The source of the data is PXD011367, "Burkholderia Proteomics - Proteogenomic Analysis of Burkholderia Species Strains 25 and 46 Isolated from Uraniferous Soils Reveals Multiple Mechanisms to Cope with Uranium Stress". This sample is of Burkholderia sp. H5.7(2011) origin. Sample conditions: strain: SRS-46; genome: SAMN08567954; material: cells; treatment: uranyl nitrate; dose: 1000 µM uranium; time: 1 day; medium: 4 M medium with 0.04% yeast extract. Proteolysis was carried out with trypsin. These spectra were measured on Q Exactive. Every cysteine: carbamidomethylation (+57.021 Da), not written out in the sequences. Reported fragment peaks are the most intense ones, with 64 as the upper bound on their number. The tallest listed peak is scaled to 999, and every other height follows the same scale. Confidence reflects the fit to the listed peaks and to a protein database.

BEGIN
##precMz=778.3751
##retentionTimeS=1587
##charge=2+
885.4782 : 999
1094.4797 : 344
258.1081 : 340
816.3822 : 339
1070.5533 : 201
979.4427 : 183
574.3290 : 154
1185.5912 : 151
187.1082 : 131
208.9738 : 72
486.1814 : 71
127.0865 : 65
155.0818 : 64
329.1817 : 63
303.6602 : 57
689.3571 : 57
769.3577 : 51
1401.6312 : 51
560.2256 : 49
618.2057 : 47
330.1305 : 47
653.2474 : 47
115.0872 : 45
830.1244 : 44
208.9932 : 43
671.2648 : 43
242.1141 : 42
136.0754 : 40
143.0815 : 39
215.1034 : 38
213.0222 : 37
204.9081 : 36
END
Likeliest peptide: GPSEDGQPVDVQATR
Certainty: 99%
PTMs: none
Elemental formula: C63H102N20O26
Mass error: +5.3 ppm
Matched intensity: 53%
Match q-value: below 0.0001
Neutral mass: 1554.736 Da
Order not shown by the fragments: G1-P2, G6-Q7, P8-V9, V11-R15
What each peak is: 885.4782 -> y8, 1070.5533 -> y10, 574.3290 -> y5, 1185.5912 -> y11, 187.1082 -> int VD-CO, 486.1814 -> b5, 127.0865 -> a2, 155.0818 -> b2, 689.3571 -> y6, 769.3577 -> p-H2O^2, 653.2474 -> b7-H2O, 671.2648 -> b7, 242.1141 -> b3, 215.1034 -> int VD